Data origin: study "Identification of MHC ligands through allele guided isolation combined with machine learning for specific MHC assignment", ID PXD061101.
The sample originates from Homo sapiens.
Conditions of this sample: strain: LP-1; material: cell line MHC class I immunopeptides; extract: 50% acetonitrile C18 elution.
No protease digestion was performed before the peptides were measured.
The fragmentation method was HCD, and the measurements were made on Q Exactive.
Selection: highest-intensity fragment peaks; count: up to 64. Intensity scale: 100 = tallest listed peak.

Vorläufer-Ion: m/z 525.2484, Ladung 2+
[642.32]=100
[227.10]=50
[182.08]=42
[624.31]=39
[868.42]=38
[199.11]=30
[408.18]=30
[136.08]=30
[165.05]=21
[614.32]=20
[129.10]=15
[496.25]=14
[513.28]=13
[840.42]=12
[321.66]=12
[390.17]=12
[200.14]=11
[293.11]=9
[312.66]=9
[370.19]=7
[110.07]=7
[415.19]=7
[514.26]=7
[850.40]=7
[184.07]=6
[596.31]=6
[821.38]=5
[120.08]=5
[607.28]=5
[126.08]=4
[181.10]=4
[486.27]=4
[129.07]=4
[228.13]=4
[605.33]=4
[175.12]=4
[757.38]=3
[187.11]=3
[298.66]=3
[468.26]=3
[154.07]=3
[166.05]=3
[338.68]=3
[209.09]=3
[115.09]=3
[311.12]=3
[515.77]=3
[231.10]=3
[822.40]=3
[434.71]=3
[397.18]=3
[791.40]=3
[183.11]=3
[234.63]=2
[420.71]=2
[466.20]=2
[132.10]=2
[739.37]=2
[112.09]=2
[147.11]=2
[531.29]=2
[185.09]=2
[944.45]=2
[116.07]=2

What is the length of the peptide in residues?
Residue count: 8.

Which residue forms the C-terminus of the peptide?
Tyrosine, symbol Y.

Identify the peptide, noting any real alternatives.
EERVQPEY
Probability correct: 99%

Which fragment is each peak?
y1 +Y: 182.08
y2 +E: 311.12
y3 +P: 408.18
y6 +RVQ: 791.40
b3 +EER: 415.19
b4 +V: 514.26
b5 +Q: 642.32
b5^2+: 321.66
b6 +P: 739.37
b6^2+: 370.19
b7 +E: 868.42
b7^2+: 434.71
y2-H2O: 293.11
y3-H2O: 390.17
b3-H2O: 397.18
b4-H2O: 496.25
b5-H2O: 624.31
b5-H2O^2+: 312.66
b7-H2O: 850.40
a2: 231.10
a4: 486.27
a5: 614.32
a7: 840.42
int. PE-CO: 199.11
int. VQ-CO: 200.14
int. PE-H2O: 209.09
int. PE: 227.10
int. VQ: 228.13
int. ERVQ: 513.28
imm R-NH3: 112.09
imm Y: 136.08

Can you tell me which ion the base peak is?
Peak at m/z 642.32, assigned b5: the first 5 residues (EERVQ), charge 1+.